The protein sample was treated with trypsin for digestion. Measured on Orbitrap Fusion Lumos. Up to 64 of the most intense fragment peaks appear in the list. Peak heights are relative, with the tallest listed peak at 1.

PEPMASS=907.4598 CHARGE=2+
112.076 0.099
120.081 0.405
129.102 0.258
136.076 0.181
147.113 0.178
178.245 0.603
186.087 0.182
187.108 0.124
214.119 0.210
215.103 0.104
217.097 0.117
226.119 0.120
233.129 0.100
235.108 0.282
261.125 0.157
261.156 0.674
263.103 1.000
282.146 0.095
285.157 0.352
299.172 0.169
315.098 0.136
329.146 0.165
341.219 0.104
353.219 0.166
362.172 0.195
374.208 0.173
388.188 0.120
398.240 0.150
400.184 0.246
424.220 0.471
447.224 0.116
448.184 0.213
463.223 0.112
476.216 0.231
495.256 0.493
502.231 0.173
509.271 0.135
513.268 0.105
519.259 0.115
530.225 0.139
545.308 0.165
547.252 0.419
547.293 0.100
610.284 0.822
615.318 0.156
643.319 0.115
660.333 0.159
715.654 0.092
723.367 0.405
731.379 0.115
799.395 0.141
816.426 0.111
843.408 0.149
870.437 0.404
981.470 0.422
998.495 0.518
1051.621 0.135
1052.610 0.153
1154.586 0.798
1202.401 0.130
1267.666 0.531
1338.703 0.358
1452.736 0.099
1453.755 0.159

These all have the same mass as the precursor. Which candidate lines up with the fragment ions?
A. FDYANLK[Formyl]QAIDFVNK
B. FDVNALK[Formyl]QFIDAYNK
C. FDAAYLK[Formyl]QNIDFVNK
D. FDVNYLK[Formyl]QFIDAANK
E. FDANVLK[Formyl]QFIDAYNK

Choice B (FDVNALK[Formyl]QFIDAYNK). Matched b and y ions stand at 3 for A, 17 for B, 3 for C, 7 for D and 15 for E.

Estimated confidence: 90%
Matched peaks:
* 147.113 = y1+
* 261.156 = y2+
* 424.220 = y3+
* 495.256 = y4+
* 610.284 = y5+
* 723.367 = y6+
* 870.437 = y7+
* 998.495 = y8+
* 1154.586 = y9+
* 1267.666 = y10+
* 1338.703 = y11+
* 263.103 = b2+
* 362.172 = b3+
* 476.216 = b4+
* 547.252 = b5+
* 660.333 = b6+
* 816.426 = b7+
* 129.102 = y1-H2O+
* 981.470 = y8-NH3+
* 530.225 = b5-NH3+
* 799.395 = b7-NH3+
* 235.108 = a2+
* 519.259 = a5+
* 186.087 = internal NA
* 187.108 = internal DV-CO
* 214.119 = internal VN
* 215.103 = internal DV
* 285.157 = internal K[Formyl]Q
* 299.172 = internal NAL
* 329.146 = internal DVN
* 341.219 = internal ALK[Formyl]
* 398.240 = internal LK[Formyl]Q
* 400.184 = internal DVNA
* 447.224 = internal FIDA
* 545.308 = internal LK[Formyl]QF
* 120.081 = imm(F)
* 136.076 = imm(Y)